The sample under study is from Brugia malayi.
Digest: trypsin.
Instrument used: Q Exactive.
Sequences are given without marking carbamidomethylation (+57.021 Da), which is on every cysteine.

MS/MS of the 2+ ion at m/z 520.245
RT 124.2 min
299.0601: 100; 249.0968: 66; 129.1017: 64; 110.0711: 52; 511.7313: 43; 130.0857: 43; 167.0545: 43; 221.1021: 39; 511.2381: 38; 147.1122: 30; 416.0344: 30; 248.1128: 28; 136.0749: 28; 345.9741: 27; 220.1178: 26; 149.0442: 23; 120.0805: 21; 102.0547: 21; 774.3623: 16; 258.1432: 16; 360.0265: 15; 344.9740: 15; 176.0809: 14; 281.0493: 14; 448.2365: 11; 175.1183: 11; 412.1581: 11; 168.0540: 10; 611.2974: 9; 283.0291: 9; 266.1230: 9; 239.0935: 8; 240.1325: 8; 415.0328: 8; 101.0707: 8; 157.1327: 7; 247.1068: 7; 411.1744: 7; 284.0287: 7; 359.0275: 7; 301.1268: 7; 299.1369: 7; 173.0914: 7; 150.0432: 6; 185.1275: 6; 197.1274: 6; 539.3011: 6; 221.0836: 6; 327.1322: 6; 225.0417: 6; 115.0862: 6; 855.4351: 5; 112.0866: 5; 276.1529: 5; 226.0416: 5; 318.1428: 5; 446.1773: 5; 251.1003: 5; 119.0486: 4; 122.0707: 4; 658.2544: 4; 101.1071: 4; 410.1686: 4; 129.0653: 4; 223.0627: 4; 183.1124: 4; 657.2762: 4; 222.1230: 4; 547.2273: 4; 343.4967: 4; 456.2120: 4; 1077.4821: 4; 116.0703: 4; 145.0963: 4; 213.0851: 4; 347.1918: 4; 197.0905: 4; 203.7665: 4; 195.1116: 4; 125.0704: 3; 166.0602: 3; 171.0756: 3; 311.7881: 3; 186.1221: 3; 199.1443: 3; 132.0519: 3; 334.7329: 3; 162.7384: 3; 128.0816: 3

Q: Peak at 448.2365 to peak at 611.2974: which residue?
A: For a gap of 163.0609, the match is tyrosine (Y), with residue mass 163.0633.

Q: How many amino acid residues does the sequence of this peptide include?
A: Residue count: 8.

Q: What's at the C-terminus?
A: Residue: lysine (K).

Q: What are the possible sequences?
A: QHYYTAEK (99%)

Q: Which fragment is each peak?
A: a1 (101.0707), Imm-K (101.1071), Imm-E (102.0547), Imm-H (110.0711), y1-H2O (129.1017), y1-NH3 (130.0857), Imm-Y (136.0749), y1 (147.1122), b2-H2O (248.1128), b2-NH3 (249.0968), y2-H2O (258.1432), b2 (266.1230), y2 (276.1529), y3 (347.1918), b3-H2O (411.1744), b3-NH3 (412.1581), y4 (448.2365), y7^2 (456.2120), parent-H2O^2 (511.2381), parent-NH3^2 (511.7313), y5 (611.2974), y6 (774.3623)

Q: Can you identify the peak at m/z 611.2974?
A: The m/z 611.2974 peak is y5, meaning the last 5 residues (YTAEK), charge 1+.